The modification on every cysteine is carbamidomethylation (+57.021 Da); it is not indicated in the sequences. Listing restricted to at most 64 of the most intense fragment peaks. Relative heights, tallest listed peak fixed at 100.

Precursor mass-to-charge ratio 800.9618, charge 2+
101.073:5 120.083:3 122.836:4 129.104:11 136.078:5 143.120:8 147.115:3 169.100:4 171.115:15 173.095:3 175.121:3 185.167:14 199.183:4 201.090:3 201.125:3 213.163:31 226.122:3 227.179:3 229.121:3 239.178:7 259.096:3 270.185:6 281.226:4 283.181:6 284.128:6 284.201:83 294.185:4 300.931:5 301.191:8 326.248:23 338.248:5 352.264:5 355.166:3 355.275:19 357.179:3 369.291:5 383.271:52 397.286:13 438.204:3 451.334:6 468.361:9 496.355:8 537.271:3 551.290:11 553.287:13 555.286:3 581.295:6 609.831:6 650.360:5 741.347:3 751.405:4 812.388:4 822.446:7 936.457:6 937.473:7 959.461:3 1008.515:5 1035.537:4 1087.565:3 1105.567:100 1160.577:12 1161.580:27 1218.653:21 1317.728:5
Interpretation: GILVLPADATVGEAFK
Confidence in the match: 0.99
Elemental formula: C74H121N17O22
Monoisotopic mass: 1599.8872 Da
Intensity explained: 75%
Bond coverage: 12 of 15
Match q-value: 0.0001
Source protein: tRNA-binding protein (CKN69_08360, A0A7Z8CXZ6)
Residues the ladder does not order: G1-I2, G12-A14
Assigned peaks:
mz,ion
1105.567,y_11
284.201,b_3
383.271,b_4
213.163,int(LV)
326.248,int(ILV)
1218.653,y_12
355.275,a_4
171.115,b_2
185.167,int(LV-CO)
553.287,y_11 2+
129.104,y_1-H2O
551.290,y_5
468.361,a_5
496.355,b_5
143.120,a_2
937.473,y_9
822.446,y_8
609.831,y_12 2+
284.128,int(PAD)
1317.728,y_13
650.360,y_6
1008.515,y_10
199.183,int(IL-CO)
751.405,y_7
169.100,int(PA)
294.185,y_2
355.166,int(PADA)
147.115,y_1
201.125,int(TV)
227.179,int(IL)
1087.565,y_11-H2O
357.179,int(VGEA)
201.090,int(EA)
173.095,int(AT)
120.083,Imm-F
555.286,int(PADATV)

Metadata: The sample: material: bacterial cells; medium: meat simulation medium; time: exponential growth phase. Peptides were generated by digestion with trypsin. These are HCD spectra acquired on Q Exactive HF-X.